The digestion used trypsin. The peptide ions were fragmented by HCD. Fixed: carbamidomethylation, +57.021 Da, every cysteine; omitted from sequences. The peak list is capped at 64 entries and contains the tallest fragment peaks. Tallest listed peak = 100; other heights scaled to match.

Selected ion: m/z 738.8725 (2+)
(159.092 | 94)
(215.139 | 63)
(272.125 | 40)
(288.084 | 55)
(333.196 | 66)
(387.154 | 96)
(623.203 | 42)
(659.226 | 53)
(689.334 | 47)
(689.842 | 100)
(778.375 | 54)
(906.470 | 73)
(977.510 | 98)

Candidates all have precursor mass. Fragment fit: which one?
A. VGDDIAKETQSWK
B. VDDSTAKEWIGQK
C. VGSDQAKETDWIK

A, VGDDIAKETQSWK. Totals of matched b and y ions: 7 for A, 1 for B and 1 for C.

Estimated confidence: high, 99%
Interpreted peaks:
- imm W, 159.092
- b3, 272.125
- int(GDD), 288.084
- y2, 333.196
- b4, 387.154
- y12^2+, 689.334
- y6, 778.375
- y7, 906.470
- y8, 977.510